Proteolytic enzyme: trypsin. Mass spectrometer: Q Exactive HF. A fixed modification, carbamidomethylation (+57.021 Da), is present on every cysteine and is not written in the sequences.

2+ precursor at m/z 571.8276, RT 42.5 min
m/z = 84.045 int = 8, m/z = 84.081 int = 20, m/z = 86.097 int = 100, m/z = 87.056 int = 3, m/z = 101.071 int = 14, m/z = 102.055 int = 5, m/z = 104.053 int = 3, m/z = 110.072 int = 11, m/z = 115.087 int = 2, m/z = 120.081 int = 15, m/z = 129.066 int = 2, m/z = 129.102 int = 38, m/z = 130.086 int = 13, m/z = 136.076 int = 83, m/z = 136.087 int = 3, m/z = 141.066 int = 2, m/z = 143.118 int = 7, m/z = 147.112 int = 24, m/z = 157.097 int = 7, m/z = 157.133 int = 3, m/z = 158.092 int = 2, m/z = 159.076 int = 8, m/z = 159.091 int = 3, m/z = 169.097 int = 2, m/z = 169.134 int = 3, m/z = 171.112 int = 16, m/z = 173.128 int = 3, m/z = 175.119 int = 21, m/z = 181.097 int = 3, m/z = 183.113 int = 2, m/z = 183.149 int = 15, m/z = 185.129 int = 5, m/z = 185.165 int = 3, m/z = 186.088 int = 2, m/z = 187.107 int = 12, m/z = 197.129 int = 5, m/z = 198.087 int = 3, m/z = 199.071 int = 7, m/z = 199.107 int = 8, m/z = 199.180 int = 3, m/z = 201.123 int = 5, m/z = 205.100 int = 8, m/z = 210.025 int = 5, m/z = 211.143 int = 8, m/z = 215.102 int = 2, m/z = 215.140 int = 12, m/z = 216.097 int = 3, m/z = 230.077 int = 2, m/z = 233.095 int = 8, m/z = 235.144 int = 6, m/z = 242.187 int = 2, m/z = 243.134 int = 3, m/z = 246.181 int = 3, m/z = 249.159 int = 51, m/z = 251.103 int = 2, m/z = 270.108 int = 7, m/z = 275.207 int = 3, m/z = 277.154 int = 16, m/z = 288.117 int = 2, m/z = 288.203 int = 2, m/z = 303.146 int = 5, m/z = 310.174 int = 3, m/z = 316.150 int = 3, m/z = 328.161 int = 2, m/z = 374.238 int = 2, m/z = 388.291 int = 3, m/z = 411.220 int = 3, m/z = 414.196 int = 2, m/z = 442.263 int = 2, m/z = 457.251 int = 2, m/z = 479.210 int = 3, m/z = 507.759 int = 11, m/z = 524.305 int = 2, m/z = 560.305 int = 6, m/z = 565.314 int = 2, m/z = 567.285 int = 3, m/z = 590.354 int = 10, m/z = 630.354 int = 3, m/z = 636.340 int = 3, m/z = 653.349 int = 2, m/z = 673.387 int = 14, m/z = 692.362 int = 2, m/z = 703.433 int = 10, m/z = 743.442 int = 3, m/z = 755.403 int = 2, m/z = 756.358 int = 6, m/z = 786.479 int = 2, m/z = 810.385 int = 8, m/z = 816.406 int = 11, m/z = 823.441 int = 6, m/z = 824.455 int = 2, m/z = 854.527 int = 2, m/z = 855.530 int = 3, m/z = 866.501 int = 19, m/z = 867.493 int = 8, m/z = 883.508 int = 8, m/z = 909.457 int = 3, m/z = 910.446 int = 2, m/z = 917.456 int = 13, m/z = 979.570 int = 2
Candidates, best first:
#1 TGTPIIADGGIK (85%)
#2 something else (15%)
PTMs: none
Chemical formula: C50H87N13O17
Theoretical neutral mass: 1141.6343 Da
Precursor error: +5.6 ppm
Bonds covered: 7 of 11
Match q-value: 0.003
Measured neutral mass: 1141.641 Da
Peaks accounted for:
  84.081 immonium K-NH3
  86.097 immonium L/I
  129.102 y1-H2O+
  130.086 y1-NH3+
  141.066 b2-H2O+
  147.112 y1+
  159.076 b2+
  230.077 internal-DGG
  242.187 y2-H2O+
  374.238 y4+
  442.263 y9++
  560.305 y6+
  673.387 y7+
  786.479 y8+
  866.501 y9-NH3+
  883.508 y9+